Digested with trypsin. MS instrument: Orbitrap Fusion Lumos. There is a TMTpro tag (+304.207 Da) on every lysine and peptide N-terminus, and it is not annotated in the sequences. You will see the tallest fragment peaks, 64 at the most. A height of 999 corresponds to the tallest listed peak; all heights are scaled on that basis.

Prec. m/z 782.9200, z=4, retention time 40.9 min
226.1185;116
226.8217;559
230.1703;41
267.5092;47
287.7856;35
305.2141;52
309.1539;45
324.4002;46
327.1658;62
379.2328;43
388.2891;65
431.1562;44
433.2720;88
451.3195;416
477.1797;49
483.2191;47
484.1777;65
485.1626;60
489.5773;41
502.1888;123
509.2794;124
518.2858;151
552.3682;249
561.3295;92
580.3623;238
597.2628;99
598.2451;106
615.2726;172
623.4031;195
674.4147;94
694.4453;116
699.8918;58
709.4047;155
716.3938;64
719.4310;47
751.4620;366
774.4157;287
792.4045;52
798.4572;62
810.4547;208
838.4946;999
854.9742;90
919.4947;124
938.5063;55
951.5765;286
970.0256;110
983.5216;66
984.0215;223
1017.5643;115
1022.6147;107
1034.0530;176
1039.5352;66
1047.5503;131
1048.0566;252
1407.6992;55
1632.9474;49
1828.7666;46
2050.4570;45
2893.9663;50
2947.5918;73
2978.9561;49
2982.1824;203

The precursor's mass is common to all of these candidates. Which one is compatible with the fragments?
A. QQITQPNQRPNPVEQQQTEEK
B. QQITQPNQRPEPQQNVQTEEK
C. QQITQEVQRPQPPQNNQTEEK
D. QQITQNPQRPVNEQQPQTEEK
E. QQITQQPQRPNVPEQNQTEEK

QQITQNPQRPVNEQQPQTEEK (D).

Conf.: almost certain
Assignments: 451.3195 (y1+); 1048.0566 (b15++ isotope); 580.3623 (y2+); 810.4547 (y4+); 709.4047 (y3+); 518.2858 (y6++); 1047.5503 (b15++); 919.4947 (b13++); 509.2794 (y6-H2O++); 1017.5643 (b6+); 674.4147 (b3+); 561.3295 (b2+); 854.9742 (b12++); 433.2720 (b1+); 983.5216 (b14++); 327.1658 (PQT internal); 699.8918 (b9++); 938.5063 (y5+); 305.2141 (whole tag); 483.2191 (EQQP internal); 309.1539 (PQT-H2O internal)